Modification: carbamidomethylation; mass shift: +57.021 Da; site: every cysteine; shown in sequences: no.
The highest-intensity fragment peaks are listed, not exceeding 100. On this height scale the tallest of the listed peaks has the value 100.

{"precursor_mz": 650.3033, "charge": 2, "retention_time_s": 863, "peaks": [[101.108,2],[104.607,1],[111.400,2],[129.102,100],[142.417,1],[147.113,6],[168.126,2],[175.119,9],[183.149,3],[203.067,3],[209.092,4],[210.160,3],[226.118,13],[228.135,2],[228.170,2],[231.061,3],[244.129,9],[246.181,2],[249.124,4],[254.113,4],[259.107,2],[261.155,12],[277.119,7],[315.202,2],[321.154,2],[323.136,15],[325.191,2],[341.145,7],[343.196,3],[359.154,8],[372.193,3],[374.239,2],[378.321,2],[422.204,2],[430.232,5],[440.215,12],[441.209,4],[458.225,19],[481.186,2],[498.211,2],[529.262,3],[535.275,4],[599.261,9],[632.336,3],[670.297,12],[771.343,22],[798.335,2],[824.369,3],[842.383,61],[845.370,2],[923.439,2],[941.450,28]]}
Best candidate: DDKVATATCYR, 99%
Mods: only the fixed ones | Elemental formula: C53H86N16O20S | Calculated mass: 1298.5925 Da | Error: -0.3 ppm | Bond coverage: 8 of 10 | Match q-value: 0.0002 | Taxon: Salmo salar | Measured neutral mass: 1298.592 Da
Assigned peaks:
101.108 → imm. K
175.119 → y1+
203.067 → a2+
228.170 → int(KV)
231.061 → b2+
244.129 → int(DK)
321.154 → y2-NH3+
341.145 → b3-H2O+
343.196 → int(DKV)
359.154 → b3+
430.232 → a4+
440.215 → b4-H2O+
458.225 → b4+
481.186 → y3-NH3+
498.211 → y3+
529.262 → b5+
535.275 → y9++
599.261 → y4+
670.297 → y5+
771.343 → y6+
824.369 → y7-H2O+
842.383 → y7+
923.439 → y8-H2O+
941.450 → y8+

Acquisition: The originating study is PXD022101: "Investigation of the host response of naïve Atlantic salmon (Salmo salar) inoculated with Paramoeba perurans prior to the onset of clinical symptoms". Biological source: Salmo salar. The sample: material: blood serum. The proteins had been digested by trypsin. Peptides were fragmented with HCD and the spectra were recorded on Q Exactive.